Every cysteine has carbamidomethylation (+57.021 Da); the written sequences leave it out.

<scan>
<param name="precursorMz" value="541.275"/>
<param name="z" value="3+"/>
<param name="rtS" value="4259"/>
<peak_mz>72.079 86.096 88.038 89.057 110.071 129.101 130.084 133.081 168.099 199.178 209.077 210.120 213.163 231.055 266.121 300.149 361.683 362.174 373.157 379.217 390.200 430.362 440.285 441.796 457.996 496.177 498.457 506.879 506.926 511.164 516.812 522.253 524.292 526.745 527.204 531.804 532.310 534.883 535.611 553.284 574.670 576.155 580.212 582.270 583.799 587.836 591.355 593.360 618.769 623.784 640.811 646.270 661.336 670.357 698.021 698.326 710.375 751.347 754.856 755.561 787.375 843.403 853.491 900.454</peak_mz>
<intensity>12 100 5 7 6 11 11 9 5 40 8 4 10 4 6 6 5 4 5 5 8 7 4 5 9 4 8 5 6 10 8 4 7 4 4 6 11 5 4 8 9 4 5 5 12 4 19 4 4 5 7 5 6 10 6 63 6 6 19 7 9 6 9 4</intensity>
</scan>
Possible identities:
1) LLDDGAHIYFCGLK [very likely]
Matched intensity: 43%
Observed mass: 1620.803 Da
Peak assignments:
ion	m/z
y6	787.375
y7	900.454
y11(2+)	640.811
y12(2+)	698.326
y13(2+)	754.856
b7(2+)	361.683
y1-H2O	129.101
a2	199.178
imm. L/I	86.096
imm. D	88.038
imm. H	110.071

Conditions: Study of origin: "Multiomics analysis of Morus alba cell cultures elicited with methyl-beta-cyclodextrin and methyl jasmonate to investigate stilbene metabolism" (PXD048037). The sample was sourced from Morus alba. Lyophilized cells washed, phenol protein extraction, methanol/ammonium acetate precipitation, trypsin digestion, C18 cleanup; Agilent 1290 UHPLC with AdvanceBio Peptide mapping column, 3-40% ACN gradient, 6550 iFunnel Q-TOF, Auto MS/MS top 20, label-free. Sample details: material: suspension culture cells; extract: total protein, phenol extraction, tryptic digest. The peptides come from proteins digested with trypsin. Spectra were acquired by CID fragmentation; the instrument was 6550 iFunnel Q-TOF LC/MS.